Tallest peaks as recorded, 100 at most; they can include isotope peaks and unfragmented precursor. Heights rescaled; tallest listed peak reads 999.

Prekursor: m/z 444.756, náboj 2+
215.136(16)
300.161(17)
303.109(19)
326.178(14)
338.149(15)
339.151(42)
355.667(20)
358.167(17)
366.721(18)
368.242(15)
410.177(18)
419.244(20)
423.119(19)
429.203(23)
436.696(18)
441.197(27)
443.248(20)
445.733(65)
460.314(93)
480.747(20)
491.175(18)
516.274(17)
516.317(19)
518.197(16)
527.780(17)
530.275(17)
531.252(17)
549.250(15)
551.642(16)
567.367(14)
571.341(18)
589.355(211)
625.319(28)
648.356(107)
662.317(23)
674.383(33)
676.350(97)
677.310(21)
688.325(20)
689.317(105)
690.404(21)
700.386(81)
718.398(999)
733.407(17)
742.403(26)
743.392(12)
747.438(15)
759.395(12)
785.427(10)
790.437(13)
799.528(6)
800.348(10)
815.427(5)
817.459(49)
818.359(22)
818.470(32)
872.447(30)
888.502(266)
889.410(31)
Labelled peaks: y5+ 718.40, parent+ 888.50, y4+ 589.36, y3+ 460.31, y5-H2O+ 700.39, y6+ 817.46, y6+ M+1 818.47, b6+ 742.40, b4+ 429.20, int(EVK(hib)) 443.25, y4-H2O+ 571.34, b3+ 300.16
Hits:
1. AVEEVK(hib)K, 80%
2. AVEEVKK(hib), 10%
The fragments leave the site open.
Source protein: KH domain-containing RNA-binding protein QKI (Qki, Q9QYS9) | Residues: 171-177 | Measured neutral mass: 887.497 Da

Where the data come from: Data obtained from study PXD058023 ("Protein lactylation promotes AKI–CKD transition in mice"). Biological source: Mus musculus. Digestion of the proteins employed trypsin. Mass spectrometer: timsTOF Pro. Charge deconvolution was applied to those fragments whose charge was readable.